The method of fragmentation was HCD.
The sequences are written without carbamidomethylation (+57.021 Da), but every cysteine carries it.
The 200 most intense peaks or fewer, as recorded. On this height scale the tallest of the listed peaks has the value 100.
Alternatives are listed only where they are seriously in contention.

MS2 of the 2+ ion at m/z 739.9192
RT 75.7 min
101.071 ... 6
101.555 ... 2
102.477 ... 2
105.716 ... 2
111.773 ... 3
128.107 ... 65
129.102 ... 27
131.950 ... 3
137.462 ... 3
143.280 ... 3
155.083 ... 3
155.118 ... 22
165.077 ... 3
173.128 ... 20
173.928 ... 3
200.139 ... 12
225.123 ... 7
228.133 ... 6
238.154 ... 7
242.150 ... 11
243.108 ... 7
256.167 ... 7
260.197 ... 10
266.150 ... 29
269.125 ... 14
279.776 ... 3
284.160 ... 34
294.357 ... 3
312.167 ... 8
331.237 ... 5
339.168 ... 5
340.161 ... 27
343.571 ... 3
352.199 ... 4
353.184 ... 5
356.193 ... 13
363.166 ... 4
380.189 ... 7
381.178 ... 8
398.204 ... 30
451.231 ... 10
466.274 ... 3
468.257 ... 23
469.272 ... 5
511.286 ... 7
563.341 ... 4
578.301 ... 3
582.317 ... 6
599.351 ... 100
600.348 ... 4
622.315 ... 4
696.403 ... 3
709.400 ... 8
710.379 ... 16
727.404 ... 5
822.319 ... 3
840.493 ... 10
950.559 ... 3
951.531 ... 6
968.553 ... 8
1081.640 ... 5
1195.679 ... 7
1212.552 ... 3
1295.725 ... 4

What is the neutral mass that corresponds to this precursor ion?
It comes to 1477.824 Da, via (m/z − 1.00728) × 2.

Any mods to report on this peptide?
Reportable modification: yes; acetylation on the N-terminus.

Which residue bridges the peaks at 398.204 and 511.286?
The gap is 113.082, which matches leucine or isoleucine (L/I), residue mass 113.084.

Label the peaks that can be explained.
* 101.071 = immonium Q
* 128.107 = a(1)
* 155.083 = int. PG
* 200.139 = int. AK
* 228.133 = int. NL
* 242.150 = int. LQ
* 243.108 = int. QN
* 256.167 = a(2)
* 260.197 = y(2)
* 266.150 = b(2)-H2O
* 269.125 = int. PGN
* 284.160 = b(2)
* 331.237 = y(3)
* 340.161 = int. PGNA
* 356.193 = int. QNL
* 380.189 = b(3)-H2O
* 381.178 = b(3)-NH3
* 398.204 = b(3)
* 468.257 = int. PGNAK
* 511.286 = b(4)
* 599.351 = y(6)
* 622.315 = b(5)-NH3
* 710.379 = y(7)-NH3
* 727.404 = y(7)
* 840.493 = y(8)
* 951.531 = y(9)-NH3
* 968.553 = y(9)
* 1081.640 = y(10)
* 1195.679 = y(11)

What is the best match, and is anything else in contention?
1. (ac)-LQNLQLQPGNAKL, 99%

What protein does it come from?
Sterol carrier protein 2 (SCP2, P22307), residues 535 to 547.

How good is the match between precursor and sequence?
m/z calculated: 739.9199. Resulting error: -1.0 ppm.

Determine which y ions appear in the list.
y2, y3, y6, y7, y8, y9, y10 and y11.

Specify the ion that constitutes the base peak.
The ion y(6) accounts for m/z 599.351: the last 6 residues (PGNAKL), charge 1+.